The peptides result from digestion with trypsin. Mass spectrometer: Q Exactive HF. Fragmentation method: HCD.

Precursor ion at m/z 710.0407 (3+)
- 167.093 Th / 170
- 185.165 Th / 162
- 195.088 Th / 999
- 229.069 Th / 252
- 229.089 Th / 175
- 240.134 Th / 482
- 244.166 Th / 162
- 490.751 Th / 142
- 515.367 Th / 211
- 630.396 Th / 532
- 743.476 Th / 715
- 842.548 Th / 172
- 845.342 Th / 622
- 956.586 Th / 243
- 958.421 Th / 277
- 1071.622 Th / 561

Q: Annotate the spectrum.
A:
- y4, 515.367
- y5 +D, 630.396
- y6 +L, 743.476
- y7 +V, 842.548
- y8 +N, 956.586
- y9 +D, 1071.622
- b2 +GH, 195.088
- b8, 845.342
- b9 +L, 958.421
- a2, 167.093

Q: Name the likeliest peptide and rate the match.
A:
  GHYTEGAELVDNVLDVIRK [confident, 99%]

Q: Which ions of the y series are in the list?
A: y4, y5, y6, y7, y8 and y9.

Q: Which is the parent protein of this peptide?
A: Tubulin beta-2 chain (tbb-2, P52275), residues 104 to 122; number of other genes with the same peptide: 1.